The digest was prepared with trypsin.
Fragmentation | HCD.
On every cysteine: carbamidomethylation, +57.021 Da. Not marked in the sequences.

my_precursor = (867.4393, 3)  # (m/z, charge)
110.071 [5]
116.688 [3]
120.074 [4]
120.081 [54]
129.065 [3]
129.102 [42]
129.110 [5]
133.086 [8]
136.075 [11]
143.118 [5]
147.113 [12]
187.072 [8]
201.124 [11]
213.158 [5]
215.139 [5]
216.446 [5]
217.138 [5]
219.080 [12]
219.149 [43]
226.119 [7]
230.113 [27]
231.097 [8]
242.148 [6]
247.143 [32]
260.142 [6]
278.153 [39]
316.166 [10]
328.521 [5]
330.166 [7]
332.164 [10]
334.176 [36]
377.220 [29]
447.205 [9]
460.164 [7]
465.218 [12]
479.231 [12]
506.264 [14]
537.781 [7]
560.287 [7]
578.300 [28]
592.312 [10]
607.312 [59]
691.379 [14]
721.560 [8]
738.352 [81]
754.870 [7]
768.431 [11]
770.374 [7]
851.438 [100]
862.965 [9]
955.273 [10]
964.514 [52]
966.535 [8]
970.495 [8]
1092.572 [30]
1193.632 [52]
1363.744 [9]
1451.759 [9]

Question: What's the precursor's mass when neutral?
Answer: 2599.296 Da, calculated as (m/z − 1.00728) × 3.

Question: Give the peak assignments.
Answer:
147.113	y1
278.153	y2
377.220	y3
506.264	y4
607.312	y5
738.352	y6
851.438	y7
964.514	y8
1092.572	y9
1193.632	y10
1363.744	y12
247.143	b2
334.176	b3
465.218	b4
578.300	b5
691.379	b6
129.102	y1-H2O
260.142	y2-H2O
537.781	y9-H2O++
316.166	b3-H2O
447.205	b4-H2O
560.287	b5-H2O
219.149	a2
187.072	int(DA)
215.139	int(LT)
219.080	int(SM)
230.113	int(TQ)
231.097	int(TE)
242.148	int(QL)
330.166	int(TEV)
332.164	int(SMI)
479.231	int(FSMI)
120.081	immonium F

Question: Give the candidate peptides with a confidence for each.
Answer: VFSMIIDASGESGLTQLLMTEVMK (99%)

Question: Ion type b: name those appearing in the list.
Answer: b2, b3, b4, b5 and b6.

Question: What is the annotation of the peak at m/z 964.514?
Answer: m/z 964.514 corresponds to y8, i.e. the last 8 residues (LLMTEVMK), charge 1+.

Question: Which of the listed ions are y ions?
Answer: y1, y2, y3, y4, y5, y6, y7, y8, y9, y10 and y12.

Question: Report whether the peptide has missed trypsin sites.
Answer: No, none.